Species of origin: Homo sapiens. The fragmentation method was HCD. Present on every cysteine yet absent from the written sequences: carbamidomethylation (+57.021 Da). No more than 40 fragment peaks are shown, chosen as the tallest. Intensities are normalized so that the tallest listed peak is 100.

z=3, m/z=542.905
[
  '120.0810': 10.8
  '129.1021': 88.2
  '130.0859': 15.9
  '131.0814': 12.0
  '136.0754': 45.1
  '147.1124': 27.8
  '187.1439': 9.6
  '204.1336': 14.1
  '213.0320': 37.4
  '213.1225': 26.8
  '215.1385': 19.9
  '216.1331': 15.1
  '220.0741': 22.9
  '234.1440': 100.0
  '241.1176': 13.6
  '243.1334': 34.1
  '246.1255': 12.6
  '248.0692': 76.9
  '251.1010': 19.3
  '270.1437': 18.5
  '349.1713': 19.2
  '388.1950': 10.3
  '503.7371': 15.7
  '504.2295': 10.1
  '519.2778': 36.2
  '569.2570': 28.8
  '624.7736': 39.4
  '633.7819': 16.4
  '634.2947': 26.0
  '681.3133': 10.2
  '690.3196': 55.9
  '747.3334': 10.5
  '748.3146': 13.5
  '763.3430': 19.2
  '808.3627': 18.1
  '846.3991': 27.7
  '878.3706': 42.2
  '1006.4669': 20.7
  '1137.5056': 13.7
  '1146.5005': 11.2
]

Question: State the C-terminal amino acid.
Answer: K (lysine).

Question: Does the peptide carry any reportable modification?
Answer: Nope.

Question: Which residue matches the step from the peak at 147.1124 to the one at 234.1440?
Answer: Gap of 87.0316 observed, consistent with residue mass 87.0320 for serine (S).

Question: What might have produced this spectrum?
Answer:
1. SCLEMKDEDGLDSK	99%

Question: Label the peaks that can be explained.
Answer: y1-H2O 129.1021, y1-NH3 130.0859, y1 147.1124, int(LE-CO) 215.1385, y2-H2O 216.1331, a2 220.0741, y2 234.1440, int(LE) 243.1334, b2 248.0692, y3 349.1713, y9(2+) 503.7371, y5 519.2778, y10(2+) 569.2570, y11-H2O(2+) 624.7736, y11(2+) 633.7819, y12-H2O(2+) 681.3133, y12(2+) 690.3196, y7 763.3430, y8 878.3706, y9 1006.4669, y10 1137.5056

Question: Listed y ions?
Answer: y1, y2, y3, y5, y7, y8, y9, y10, y11 and y12.

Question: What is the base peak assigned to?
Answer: mz=234.1440; ion=y2; description=the last 2 residues (SK), charge 1+